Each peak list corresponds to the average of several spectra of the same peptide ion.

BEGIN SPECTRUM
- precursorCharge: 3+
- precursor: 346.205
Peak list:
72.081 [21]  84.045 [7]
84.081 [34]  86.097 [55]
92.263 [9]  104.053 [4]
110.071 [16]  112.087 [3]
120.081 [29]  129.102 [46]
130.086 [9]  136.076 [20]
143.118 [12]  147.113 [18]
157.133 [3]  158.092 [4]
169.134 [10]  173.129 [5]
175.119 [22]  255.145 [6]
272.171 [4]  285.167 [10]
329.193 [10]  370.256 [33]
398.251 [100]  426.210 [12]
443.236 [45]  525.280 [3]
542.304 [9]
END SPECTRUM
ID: RAGLPVNGPR, very high, 99%
Intensity explained: 60%
Bonds covered: 7 of 9
Organism: Escherichia coli
Stretches of unproven order: R1-G3
Matched peaks: 175.119 -> y1 +R | 272.171 -> y2 +P | 329.193 -> y3 +G | 443.236 -> y4 +N | 542.304 -> y5 +V | 285.167 -> b3 +RAG | 398.251 -> b4 +L | 158.092 -> y1-NH3 | 255.145 -> y2-NH3 | 426.210 -> y4-NH3 | 525.280 -> y5-NH3 | 370.256 -> a4 | 72.081 -> Imm-V | 86.097 -> Imm-L/I | 112.087 -> Imm-R-NH3

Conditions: The sample derives from Escherichia coli. Which fragmentation method? HCD.